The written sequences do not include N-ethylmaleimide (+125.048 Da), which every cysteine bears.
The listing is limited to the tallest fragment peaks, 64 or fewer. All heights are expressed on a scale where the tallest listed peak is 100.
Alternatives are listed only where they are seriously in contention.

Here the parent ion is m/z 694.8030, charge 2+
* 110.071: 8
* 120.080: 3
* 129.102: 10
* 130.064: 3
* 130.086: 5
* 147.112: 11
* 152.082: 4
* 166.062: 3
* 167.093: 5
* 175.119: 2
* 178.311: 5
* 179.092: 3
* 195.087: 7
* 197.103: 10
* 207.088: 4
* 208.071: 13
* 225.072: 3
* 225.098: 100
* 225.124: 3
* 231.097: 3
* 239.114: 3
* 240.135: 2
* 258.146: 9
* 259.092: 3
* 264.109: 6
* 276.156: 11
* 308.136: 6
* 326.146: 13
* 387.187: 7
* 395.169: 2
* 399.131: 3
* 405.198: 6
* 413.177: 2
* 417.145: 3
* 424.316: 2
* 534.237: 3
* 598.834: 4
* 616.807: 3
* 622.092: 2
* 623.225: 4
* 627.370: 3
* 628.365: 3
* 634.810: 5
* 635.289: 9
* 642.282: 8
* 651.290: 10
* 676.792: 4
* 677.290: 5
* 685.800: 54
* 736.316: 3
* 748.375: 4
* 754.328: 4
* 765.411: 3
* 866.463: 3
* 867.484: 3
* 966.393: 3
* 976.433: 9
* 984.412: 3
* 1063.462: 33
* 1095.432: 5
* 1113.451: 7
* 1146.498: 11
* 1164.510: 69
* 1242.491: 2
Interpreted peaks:
110.071  imm(H)
129.102  y(1)-H2O
130.086  y(1)-NH3
147.112  y(1)
197.103  a(2)
207.088  b(2)-H2O
225.098  b(2)
231.097  int. TE
239.114  int. HT
258.146  y(2)-H2O
259.092  int. EE
276.156  y(2)
308.136  b(3)-H2O
326.146  b(3)
387.187  y(3)-H2O
395.169  b(4)-H2O
399.131  int. TSC-H2O
405.198  y(3)
413.177  b(4)
417.145  int. TSC
534.237  y(4)
623.225  b(5)-H2O
635.289  y(5)
642.282  y(10)-H2O(2+)
651.290  y(10)(2+)
685.800  p-H2O(2+)
736.316  b(6)-H2O
748.375  y(6)
754.328  b(6)
966.393  b(8)-H2O
976.433  y(7)
984.412  b(8)
1063.462  y(8)
1095.432  b(9)-H2O
1113.451  b(9)
1146.498  y(9)-H2O
1164.510  y(9)
1242.491  b(10)
Ranked matches:
1. SHTSCITEEEK - 99%
Mods: only the fixed ones | Cleavages seen: 10 of 10 | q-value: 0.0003

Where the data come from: Species in the dataset: Yarrowia lipolytica and Rhodotorula toruloides. Conditions of this sample: strain: IFO0880; material: cells; method: label-free data-dependent acquisition, Orbitrap Fusion Lumos. The proteins underwent trypsin digestion. Precursors were fragmented using HCD.